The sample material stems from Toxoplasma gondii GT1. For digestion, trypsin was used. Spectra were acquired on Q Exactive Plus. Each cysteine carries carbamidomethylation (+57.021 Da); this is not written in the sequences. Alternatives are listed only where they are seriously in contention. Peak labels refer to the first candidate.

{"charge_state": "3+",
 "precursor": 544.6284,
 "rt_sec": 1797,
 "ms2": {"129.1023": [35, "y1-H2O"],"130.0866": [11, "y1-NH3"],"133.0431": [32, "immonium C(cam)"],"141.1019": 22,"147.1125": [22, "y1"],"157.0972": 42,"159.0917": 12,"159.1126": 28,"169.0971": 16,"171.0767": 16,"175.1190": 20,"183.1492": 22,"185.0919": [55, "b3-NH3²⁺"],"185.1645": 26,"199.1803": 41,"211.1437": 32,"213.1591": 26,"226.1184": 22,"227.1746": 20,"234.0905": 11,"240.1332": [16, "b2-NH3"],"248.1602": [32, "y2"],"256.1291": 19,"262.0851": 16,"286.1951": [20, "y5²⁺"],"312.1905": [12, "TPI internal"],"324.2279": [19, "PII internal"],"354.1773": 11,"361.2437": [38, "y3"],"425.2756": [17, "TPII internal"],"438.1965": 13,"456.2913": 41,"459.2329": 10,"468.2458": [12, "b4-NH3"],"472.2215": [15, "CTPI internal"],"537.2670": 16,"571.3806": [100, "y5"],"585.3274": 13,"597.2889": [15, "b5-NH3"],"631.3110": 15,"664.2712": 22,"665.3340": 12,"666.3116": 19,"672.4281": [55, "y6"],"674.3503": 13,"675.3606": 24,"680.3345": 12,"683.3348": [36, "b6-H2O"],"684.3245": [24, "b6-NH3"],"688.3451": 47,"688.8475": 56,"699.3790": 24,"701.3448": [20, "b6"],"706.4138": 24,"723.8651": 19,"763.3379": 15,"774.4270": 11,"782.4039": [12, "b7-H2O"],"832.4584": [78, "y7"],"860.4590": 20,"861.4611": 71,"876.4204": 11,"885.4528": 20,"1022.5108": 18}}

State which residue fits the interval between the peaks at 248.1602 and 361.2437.
Gap of 113.0835 observed, consistent with residue mass 113.0841 for leucine or isoleucine (L/I).

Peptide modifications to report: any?
No, none to report.

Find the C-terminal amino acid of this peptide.
K = lysine.

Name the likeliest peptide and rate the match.
QKEVESVCTPIITK
Assignment confidence: 0.99
Could also be: -

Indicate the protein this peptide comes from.
Heat shock protein HSP70 (TGGT1_273760, A0A125YP12), residues 598 to 611.

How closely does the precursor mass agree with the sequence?
Compared with the calculated m/z (544.6273), the error amounts to +2.1 ppm.